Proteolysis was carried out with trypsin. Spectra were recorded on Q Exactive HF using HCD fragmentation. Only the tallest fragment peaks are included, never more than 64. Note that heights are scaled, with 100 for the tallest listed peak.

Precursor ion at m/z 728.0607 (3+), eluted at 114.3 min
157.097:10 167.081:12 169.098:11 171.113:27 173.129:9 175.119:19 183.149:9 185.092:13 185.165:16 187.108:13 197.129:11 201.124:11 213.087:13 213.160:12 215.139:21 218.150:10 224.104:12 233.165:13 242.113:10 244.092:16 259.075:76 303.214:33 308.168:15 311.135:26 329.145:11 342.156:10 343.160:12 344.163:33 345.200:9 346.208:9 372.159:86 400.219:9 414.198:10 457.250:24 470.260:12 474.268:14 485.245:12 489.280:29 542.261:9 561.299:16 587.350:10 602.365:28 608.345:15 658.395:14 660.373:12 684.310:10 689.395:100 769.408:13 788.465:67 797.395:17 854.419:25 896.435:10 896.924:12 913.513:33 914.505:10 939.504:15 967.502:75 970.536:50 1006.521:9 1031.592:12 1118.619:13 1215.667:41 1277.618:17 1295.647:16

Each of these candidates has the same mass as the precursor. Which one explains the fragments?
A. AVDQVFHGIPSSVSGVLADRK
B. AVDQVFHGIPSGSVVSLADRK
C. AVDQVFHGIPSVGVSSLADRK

B, that is, AVDQVFHGIPSGSVVSLADRK. Compare the matched b and y ions: 13 for A, 17 for B and 15 for C.

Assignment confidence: very strong, 99%
Ion assignments: 689.395 -> y6; 967.502 -> b9; 788.465 -> y7; 1215.667 -> y12; 303.214 -> y2; 489.280 -> y4; 602.365 -> y5; 171.113 -> b2; 854.419 -> b8; 797.395 -> b7; 1277.618 -> b13-H2O; 244.092 -> DQ internal; 1295.647 -> b13; 939.504 -> a9; 608.345 -> y12^2; 1118.619 -> y11; 185.092 -> PS internal; 187.108 -> SV internal; 343.160 -> VDQ internal; 224.104 -> PSG-H2O internal; 167.081 -> PS-H2O internal; 1031.592 -> y10; 169.098 -> SV-H2O internal; 329.145 -> PSGS internal; 201.124 -> SL internal; 157.097 -> PS-CO internal; 414.198 -> b4; 242.113 -> PSG internal; 342.156 -> FHG internal; 1006.521 -> y19^2; 345.200 -> y6^2; 173.129 -> SL-CO internal